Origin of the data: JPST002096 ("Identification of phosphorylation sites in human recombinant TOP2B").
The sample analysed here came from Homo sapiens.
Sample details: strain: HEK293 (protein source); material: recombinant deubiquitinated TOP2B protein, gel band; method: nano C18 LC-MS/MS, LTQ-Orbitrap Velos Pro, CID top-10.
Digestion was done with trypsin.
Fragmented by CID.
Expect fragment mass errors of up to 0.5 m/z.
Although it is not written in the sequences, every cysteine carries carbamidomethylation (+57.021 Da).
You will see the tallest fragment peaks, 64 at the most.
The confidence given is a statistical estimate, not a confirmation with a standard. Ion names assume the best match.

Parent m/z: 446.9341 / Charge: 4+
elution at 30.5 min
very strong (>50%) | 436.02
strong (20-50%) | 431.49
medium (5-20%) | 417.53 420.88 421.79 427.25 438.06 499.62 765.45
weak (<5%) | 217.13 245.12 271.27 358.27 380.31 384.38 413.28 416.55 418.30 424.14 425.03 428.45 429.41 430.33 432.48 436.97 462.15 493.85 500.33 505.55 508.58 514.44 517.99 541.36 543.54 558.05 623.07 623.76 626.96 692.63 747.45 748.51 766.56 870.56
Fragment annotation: 271.27 y5²⁺, 245.12 b2, 217.13 a2, 427.25 y11-H2O³⁺ or y11-NH3³⁺
Top candidate: IMIMTDQDQDGSHIK plus an iron(III) ion in place of three protons (+52.911 Da), site not determined [low, 40%]